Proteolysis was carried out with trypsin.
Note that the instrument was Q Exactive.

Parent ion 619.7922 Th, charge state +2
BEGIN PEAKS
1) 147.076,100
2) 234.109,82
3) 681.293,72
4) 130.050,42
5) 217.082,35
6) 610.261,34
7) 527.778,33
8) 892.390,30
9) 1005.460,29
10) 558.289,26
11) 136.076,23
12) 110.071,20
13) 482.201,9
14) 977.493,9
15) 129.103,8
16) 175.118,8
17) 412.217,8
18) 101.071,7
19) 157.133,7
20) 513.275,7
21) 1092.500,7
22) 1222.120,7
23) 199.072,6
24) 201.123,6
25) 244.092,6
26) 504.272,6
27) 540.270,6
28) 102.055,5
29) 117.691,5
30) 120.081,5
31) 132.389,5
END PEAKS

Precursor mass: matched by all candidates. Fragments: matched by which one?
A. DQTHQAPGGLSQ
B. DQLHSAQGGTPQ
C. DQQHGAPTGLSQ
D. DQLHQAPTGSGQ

Answer: A
Matching the b and y ions to the spectrum gives 10 for A, 3 for B, 6 for C and 3 for D.

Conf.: near certain
Assigned peaks:
ion	m/z
y1	147.076
y2	234.109
b6	681.293
y1-17	130.050
y2-17	217.082
b5	610.261
b9	892.390
b10	1005.460
y6	558.289
imm H	110.071
b4	482.201
y10-18	977.493
internal PGGLS	412.217
imm Q	101.071
b11	1092.500
internal LS	201.123
b2	244.092
y6-18	540.270